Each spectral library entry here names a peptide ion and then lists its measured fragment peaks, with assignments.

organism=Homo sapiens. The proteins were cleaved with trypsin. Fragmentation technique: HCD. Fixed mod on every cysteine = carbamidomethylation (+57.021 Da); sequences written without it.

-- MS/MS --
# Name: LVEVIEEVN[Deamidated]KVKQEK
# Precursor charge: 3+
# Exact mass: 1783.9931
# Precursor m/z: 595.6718
102.055 <6.1> <immonium E>
110.071 <15.3>
116.071 <5.8>
120.081 <8.1>
129.102 <27.1> <y1-H2O>
130.086 <9.7> <y1-NH3>
136.076 <20.0>
147.113 <16.7> <y1>
185.165 <100.0> <a2>
201.123 <20.2> <int. VE-CO>
213.160 <42.2> <b2>
215.138 <5.9> <int. IE-CO>
229.118 <25.0> <int. VE>
243.133 <6.5> <int. IE>
276.155 <5.7> <y2>
342.203 <11.9> <b3>
358.208 <8.9>
404.214 <5.8> <y3>
447.711 <13.2>
489.250 <16.7>
504.255 <9.2>
532.312 <7.9> <y4>
551.807 <6.6> <y9²⁺>
591.800 <12.7>
600.324 <6.6>
607.325 <9.8> <y10-H2O²⁺>
616.330 <13.4> <y10²⁺>
666.355 <6.6>
672.872 <33.2> <y11²⁺>
722.406 <23.9> <y12²⁺>
749.377 <6.4>
759.474 <8.9> <y6>
777.920 <21.5> <y13-H2O²⁺>
786.926 <73.7> <y13²⁺>
795.398 <11.8>
836.463 <13.9> <y14²⁺>
874.501 <11.3> <y7>
973.570 <8.8> <y8>
1102.609 <10.0> <y9>
1231.659 <11.2> <y10>
P(correct): 99%

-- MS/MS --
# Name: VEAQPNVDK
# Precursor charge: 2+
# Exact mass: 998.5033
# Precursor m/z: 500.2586
101.071 <5.3> <immonium Q>
102.055 <13.6> <immonium E>
110.072 <4.6>
115.087 <3.1>
129.102 <11.8> <y1-H2O>
130.086 <5.2> <y1-NH3>
147.113 <6.7> <y1>
155.081 <2.7>
173.128 <2.7>
175.119 <5.3>
183.076 <8.9>
183.113 <3.8>
199.107 <2.9>
200.103 <12.1> <int. AQ>
201.123 <70.1> <a2>
209.093 <3.0>
212.103 <12.3> <int. PN>
229.118 <63.3> <b2>
262.139 <6.4> <y2>
263.104 <2.6>
300.155 <7.7> <b3>
311.135 <4.9> <int. EAQ-H2O>
311.171 <17.3> <int. PNV>
317.181 <6.4>
329.146 <4.7> <int. EAQ>
361.207 <11.3> <y3>
387.161 <7.3>
426.197 <15.7> <int. EAQP>
446.223 <4.3>
475.249 <4.6> <y4>
554.291 <3.5> <y5-H2O>
555.275 <7.5> <y5-NH3>
572.303 <100.0> <y5>
682.350 <6.9> <y6-H2O>
683.334 <11.8> <y6-NH3>
701.844 <2.7>
736.354 <3.4>
771.398 <50.5> <y7>
882.424 <7.0> <y8-H2O>
900.440 <23.8> <y8>
P(correct): 99%